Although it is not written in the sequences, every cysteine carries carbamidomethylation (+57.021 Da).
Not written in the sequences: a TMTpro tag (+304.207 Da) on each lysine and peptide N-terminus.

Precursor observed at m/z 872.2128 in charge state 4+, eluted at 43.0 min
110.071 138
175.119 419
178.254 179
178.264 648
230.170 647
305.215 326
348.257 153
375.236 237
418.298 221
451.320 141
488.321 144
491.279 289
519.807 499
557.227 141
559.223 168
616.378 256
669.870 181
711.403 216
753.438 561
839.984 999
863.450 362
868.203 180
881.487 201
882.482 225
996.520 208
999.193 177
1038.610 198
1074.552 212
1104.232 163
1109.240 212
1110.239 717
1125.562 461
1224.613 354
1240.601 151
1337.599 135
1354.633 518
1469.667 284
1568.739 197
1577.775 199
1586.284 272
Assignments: {"175.119": "y1", "375.236": "y3", "488.321": "y4", "616.378": "y5", "753.438": "y6", "882.482": "y7", "996.520": "y8", "1125.562": "y9", "1240.601": "y10", "1354.633": "y11", "1469.667": "y12", "1568.739": "y13", "1074.552": "y15^2", "1224.613": "y17^2", "999.193": "y19^3", "491.279": "b2", "1038.610": "b4", "519.807": "b4^2", "669.870": "b6^2", "711.403": "b10^3", "1337.599": "y11-NH3", "348.257": "a1", "110.071": "imm H", "305.215": "tag ion"}
Call: ADKDYHFKVDNDENEHQLSLR
ID confidence: 0.99
Runners-up: none found
Modifications: only the fixed ones; Formula: C134[13C]21H240N36[15N]6O48; Monoisotopic mass: 3484.8157 Da; Bond coverage: 15 of 20; From protein: Nucleophosmin (Npm1, Q61937); Observed mass: 3484.822 Da

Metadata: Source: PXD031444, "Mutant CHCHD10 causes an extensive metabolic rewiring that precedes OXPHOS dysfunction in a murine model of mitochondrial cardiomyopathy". Sample source (organism): Mus musculus. Experimental condition: material: heart. The peptides come from proteins digested with trypsin. The instrument in this experiment was Orbitrap Fusion Lumos; ions were fragmented by HCD.